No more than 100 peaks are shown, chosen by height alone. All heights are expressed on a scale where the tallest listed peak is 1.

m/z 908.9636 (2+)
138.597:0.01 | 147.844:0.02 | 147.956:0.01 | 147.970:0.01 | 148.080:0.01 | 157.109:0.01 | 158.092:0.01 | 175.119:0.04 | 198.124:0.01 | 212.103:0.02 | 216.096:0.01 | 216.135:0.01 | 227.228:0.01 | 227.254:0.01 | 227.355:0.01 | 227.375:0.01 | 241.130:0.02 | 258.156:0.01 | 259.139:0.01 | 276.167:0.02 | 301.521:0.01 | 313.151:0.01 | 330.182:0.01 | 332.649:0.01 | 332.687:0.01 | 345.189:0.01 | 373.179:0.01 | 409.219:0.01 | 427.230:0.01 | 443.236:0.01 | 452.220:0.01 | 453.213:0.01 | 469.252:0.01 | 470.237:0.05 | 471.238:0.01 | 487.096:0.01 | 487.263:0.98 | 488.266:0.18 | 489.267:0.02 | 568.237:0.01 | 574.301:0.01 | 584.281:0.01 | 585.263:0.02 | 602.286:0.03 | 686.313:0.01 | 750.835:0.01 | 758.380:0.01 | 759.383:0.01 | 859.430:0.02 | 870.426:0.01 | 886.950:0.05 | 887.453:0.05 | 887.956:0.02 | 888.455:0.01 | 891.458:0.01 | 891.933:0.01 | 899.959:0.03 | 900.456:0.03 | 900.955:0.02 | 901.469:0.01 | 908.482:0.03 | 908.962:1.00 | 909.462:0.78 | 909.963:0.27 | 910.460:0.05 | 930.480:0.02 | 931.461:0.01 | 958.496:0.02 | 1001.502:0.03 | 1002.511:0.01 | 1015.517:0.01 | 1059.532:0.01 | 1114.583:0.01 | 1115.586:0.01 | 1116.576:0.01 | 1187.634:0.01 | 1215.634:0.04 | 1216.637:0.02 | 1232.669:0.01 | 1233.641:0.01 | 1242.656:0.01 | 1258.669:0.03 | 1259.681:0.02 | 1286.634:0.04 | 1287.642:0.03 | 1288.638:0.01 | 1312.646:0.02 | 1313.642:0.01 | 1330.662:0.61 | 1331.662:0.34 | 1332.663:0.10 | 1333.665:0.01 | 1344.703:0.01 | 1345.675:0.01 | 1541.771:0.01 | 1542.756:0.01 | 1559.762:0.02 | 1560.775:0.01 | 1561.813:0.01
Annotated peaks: y1 (175.119), y2 (276.167), y4 (487.263), y7 (758.380), y8 (859.430), y10 (1001.502), y11 (1114.583), y15 (1559.762), b2 (258.156), b3 (345.189), b5 (602.286), b9 (958.496), b12 (1215.634), b13 (1330.662), b15 (1541.771), y1-H2O (157.109), y1-NH3 (158.092), y2-NH3 (259.139), y3-NH3 (373.179), y4-H2O (469.252), y4-NH3 (470.237), b2-NH3 (241.130), b5-H2O (584.281), b5-NH3 (585.263), b6-NH3 (686.313), b8-NH3 (870.426), b13-H2O (1312.646), a12 (1187.634), parent-H2O++ (899.959), parent++ (908.962), internal PN (212.103), internal SQ (216.096), internal PNT (313.151), y4-NH3 13C (471.238), y4 13C (488.266), y4 13C2 (489.267), y7 13C (759.383), parent-H2O++ 13C (900.456), parent-H2O++ 13C2 (900.955), parent++ 13C (909.462), parent++ 13C2 (909.963), parent++ 13C3 (910.460), y10 13C (1002.511), y11 13C (1115.586), b12 13C (1216.637), b13-H2O 13C (1313.642), b13 13C (1331.662), b13 13C2 (1332.663), b13 13C3 (1333.665), y15 13C (1560.775)
Top candidate: TRSQETLAATGVDPNTR
Match confidence: 0.99
Mods: none | Formula: C73H125N25O29 | Mass error: +2.8 ppm | Intensity explained: 89% | Bond coverage: 11 of 16 | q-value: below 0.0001 | Species: Streptomyces peucetius | Observed mass: 1815.913 Da | Order taken from the database: T1-R2, Q4-E5, G11-V12, P14-N15

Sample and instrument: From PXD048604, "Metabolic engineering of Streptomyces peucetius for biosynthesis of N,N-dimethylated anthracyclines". Sample organism: Streptomyces peucetius subsp. caesius. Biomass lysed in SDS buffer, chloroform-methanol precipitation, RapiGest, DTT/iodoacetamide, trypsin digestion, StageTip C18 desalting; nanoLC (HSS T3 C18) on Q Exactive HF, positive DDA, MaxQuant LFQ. The digest was prepared with trypsin. Mass spectrometer: Q Exactive HF. Fragmentation method: HCD.